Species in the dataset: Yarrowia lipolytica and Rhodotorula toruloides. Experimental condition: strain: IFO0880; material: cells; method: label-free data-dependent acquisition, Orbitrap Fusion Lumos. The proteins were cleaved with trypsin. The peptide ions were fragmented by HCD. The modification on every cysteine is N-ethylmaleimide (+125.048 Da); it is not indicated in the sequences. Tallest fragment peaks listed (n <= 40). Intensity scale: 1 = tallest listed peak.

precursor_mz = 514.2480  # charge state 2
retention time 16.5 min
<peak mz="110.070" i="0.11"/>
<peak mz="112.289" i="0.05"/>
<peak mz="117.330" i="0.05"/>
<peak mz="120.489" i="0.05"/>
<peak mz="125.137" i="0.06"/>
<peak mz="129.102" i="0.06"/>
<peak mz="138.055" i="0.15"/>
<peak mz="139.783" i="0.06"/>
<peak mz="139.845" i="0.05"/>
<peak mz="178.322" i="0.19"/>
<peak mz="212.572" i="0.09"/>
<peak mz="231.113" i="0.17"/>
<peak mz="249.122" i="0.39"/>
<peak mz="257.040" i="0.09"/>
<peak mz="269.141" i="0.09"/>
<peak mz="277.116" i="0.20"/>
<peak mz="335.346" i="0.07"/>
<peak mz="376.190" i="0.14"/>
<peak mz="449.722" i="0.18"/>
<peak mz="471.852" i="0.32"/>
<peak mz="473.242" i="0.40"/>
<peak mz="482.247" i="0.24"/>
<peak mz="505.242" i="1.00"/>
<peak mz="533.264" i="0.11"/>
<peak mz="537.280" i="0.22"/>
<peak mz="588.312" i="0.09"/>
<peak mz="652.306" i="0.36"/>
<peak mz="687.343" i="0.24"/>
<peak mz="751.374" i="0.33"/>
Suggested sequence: EFVDSM[Oxidation]RK (confidence 90%)
Modifications: oxidation on M6; Theoretical neutral mass: 1026.4804 Da; Matched intensity: 59%
Fragment matches:
y(4)	537.280
y(4)++	269.141
y(5)	652.306
y(6)	751.374
y(7)++	449.722
b(2)	277.116
b(3)	376.190
y(1)-H2O	129.102
y(5)-CH4SO	588.312
a(2)	249.122
prec-CH4SO++	482.247
prec-H2O++	505.242